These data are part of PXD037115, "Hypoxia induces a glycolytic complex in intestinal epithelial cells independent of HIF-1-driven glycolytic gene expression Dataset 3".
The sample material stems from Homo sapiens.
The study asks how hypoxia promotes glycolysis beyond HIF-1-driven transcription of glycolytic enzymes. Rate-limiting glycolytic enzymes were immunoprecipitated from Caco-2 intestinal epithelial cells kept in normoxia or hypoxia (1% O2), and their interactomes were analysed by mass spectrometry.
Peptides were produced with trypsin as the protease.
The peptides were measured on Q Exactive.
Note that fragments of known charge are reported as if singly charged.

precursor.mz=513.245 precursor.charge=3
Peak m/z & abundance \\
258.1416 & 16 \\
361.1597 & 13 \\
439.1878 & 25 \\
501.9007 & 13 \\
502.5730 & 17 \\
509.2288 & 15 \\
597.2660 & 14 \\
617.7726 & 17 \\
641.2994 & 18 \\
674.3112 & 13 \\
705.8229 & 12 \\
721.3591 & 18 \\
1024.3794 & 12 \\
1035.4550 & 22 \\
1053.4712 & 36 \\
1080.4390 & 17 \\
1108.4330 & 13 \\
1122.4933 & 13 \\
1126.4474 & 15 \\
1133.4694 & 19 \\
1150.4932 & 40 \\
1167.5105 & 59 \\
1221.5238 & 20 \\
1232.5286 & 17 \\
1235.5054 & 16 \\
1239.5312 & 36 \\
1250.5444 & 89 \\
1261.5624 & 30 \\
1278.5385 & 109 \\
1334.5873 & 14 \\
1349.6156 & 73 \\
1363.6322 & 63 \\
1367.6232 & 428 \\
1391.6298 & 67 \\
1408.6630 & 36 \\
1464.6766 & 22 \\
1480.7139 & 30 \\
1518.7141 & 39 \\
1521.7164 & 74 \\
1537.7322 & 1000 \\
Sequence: GISLNPEQWSQLK with a calcium ion in place of two protons (+37.947 Da) (unlocalised)
Estimated probability: 0.90
Measured neutral mass: 1536.713 Da
Fragment annotation: y8 at 1053.4712 | y9 +N at 1167.5105 | y11 +SL at 1367.6232 | y12 +I at 1480.7139 | b3 +GIS at 258.1416 | b10 at 1150.4932 | b11 +Q at 1278.5385 | b12 +L at 1391.6298 | y8-H2O at 1035.4550 | y11-H2O at 1349.6156 | b10-NH3 at 1133.4694 | a10 at 1122.4933 | a11 at 1250.5444 | a12 at 1363.6322 | prec at 1537.7322